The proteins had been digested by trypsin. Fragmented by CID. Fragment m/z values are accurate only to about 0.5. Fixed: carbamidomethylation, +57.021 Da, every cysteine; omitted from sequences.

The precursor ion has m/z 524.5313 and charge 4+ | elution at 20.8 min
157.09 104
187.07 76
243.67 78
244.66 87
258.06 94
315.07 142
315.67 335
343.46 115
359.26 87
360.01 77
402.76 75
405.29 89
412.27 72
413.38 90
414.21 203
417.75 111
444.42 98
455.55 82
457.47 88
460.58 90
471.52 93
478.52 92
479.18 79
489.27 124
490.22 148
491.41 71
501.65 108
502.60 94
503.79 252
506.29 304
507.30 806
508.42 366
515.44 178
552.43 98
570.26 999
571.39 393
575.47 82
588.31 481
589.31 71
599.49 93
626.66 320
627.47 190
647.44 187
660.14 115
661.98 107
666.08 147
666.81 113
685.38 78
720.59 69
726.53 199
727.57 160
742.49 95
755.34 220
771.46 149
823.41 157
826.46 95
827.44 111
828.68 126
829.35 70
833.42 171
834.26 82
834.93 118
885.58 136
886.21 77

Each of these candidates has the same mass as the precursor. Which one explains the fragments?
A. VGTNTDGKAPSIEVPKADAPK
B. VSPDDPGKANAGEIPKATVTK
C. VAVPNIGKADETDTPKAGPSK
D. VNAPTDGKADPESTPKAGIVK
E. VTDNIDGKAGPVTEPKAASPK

VGTNTDGKAPSIEVPKADAPK, listed as A.

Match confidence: very high, 99%
Annotation: 157.09 [b2]; 258.06 [b3]; 315.67 [y6++ or y3]; 413.38 [y8++ or y4-NH3]; 471.52 [b10++]; 570.26 [b6-H2O]; 588.31 [b6]; 589.31 [b6 iso1]; 626.66 [y12++]; 661.98 [y13++]; 685.38 [b14++]; 726.53 [y7]; 755.34 [b8-H2O]; 826.46 [b9-H2O]; 827.44 [b9-NH3]; 833.42 [b17++]